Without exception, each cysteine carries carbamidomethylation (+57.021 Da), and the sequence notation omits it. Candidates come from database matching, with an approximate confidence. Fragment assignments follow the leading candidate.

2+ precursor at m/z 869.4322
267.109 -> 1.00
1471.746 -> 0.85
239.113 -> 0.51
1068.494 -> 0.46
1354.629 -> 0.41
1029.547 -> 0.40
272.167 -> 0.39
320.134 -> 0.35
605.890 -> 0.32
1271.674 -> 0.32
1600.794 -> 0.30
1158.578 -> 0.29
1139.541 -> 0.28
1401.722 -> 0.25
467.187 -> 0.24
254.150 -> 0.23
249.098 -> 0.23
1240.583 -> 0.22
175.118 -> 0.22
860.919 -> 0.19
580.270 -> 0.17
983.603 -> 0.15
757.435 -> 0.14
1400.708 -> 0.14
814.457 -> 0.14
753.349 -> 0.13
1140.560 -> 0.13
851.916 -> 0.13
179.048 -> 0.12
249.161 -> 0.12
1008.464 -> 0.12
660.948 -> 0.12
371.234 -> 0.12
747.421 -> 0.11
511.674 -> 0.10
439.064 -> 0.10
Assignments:
y1	175.118
a2	239.113
b2-18	249.098
b2	267.109
y2	272.167
b3-18	320.134
y3	371.234
b4	467.187
b5	580.270
y6	757.435
y7	814.457
precursor-17(2+)	860.919
y9	1029.547
y10-18	1140.560
y10	1158.578
y11	1271.674
y12	1400.708
y13	1471.746
y14	1600.794
Possible sequences:
#1 HEAELESQGWTVVPR	0.99
Modifications: none
Molecular formula: C76H116N22O25
Theoretical neutral mass: 1736.8482 Da
Error: +0.9 ppm
Intensity explained: 64%
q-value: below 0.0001
Protein: Phytanoyl-CoA dioxygenase (Rmet_5239, Q1LCM8)
Location: 8-22
Organism: Cupriavidus metallidurans
Stretches of unproven order: S7-Q8, W10-V12

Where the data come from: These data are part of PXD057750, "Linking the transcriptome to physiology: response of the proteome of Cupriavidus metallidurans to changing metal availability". Organism(s): Cupriavidus metallidurans CH34. Conditions of this sample: medium: Tris-buffered mineral salt medium with sodium gluconate. The protease used was trypsin. Mass spectrometer: Orbitrap Exploris 480. Fragmentation method: HCD.